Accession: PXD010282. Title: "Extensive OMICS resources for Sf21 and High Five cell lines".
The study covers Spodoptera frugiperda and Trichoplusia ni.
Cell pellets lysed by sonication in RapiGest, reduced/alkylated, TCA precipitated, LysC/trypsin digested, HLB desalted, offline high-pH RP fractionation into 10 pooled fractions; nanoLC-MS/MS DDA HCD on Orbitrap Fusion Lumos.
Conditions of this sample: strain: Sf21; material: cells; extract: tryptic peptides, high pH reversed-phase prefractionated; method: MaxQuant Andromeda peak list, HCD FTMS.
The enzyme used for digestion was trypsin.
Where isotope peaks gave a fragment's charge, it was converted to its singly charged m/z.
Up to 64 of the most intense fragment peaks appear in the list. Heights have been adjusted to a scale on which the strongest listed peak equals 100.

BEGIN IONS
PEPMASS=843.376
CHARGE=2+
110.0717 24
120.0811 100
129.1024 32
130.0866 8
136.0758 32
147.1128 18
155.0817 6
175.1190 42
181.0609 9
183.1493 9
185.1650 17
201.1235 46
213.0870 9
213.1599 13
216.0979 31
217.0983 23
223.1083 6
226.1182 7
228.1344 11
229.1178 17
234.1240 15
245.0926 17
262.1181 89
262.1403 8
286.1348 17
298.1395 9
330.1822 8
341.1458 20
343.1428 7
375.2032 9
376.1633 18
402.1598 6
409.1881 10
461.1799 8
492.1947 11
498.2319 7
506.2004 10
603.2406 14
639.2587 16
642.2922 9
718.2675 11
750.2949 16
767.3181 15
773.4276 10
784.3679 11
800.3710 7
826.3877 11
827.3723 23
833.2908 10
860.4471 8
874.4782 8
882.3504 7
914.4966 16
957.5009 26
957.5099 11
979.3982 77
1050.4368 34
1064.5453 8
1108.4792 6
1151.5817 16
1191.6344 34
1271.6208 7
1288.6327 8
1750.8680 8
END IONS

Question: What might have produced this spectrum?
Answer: {"FNFNLAPDQFDN(+0.98)DK": 0.95}

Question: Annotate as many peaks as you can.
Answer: 120.0811 imm. F, 129.1024 y1-H2O, 130.0866 y1-NH3, 147.1128 y1, 234.1240 a2, 245.0926 b2-NH3, 262.1181 b2, 262.1403 y2, 341.1458 int PDQ, 375.2032 int FNL, 376.1633 int NFN, 409.1881 b3, 492.1947 y4, 506.2004 b4-NH3, 603.2406 int PDQFD, 639.2587 y5, 718.2675 int PDQFDN(+0.98), 750.2949 y6-NH3, 767.3181 y6, 882.3504 y7, 979.3982 y8, 1050.4368 y9

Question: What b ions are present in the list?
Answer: b2 and b3.

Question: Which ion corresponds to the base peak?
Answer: The peak at m/z 120.0811 belongs to imm. F, i.e. the immonium ion of phenylalanine.

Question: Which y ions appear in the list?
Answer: y1, y2, y4, y5, y6, y7, y8 and y9.